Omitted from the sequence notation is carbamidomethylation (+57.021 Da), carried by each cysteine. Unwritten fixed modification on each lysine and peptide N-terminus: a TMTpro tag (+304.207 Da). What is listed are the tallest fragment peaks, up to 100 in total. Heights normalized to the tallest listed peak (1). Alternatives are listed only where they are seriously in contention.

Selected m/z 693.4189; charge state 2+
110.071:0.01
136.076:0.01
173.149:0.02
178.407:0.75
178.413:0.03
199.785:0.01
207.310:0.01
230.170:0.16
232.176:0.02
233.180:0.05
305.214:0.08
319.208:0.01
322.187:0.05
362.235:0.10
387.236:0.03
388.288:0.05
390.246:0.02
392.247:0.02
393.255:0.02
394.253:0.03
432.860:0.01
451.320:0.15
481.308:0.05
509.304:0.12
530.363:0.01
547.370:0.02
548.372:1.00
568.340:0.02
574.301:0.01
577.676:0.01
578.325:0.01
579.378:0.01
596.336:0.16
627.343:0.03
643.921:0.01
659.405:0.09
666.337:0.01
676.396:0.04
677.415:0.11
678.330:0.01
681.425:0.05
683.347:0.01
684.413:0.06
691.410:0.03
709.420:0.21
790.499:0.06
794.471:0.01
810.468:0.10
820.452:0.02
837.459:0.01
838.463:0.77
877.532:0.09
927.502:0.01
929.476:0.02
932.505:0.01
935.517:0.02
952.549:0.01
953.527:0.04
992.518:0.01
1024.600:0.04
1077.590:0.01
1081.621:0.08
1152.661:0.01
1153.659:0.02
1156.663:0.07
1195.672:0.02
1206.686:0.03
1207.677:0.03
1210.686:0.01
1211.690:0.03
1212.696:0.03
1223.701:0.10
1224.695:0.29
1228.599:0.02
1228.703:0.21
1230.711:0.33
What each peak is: intact tag (305.214) | b1 (362.235) | y4-NH3^2+ (387.236) | y1 (451.320) | a2 (481.308) | b2 (509.304) | y2-H2O (530.363) | y2 (548.372) | a3 (568.340) | b3-H2O (578.325) | b3 (596.336) | y3-H2O (659.405) | y3 (677.415) | a4 (681.425) | parent-H2O^2+ (684.413) | b4-H2O (691.410) | b4 (709.420) | y4 (790.499) | a5 (810.468) | b5-H2O (820.452) | b5 (838.463) | y5 (877.532) | b6 (935.517) | y6 (1024.600)
Peptide call: GFSLEPK, 99%
Theoretical neutral mass: 1384.8211 Da
Mass error: +1.5 ppm
Backbone bonds with an ion: 6 of 6
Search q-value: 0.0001
Protein: Armadillo repeat-containing X-linked protein 5 (ARMCX5, Q6P1M9)
Protein positions: 304-310
Species: Homo sapiens
Observed mass: 1384.823 Da

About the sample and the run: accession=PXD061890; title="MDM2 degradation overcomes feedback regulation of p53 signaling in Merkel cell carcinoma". This sample is of Homo sapiens origin. Protease used: trypsin. For these measurements the instrument was Orbitrap Fusion Lumos and fragmentation was done by HCD.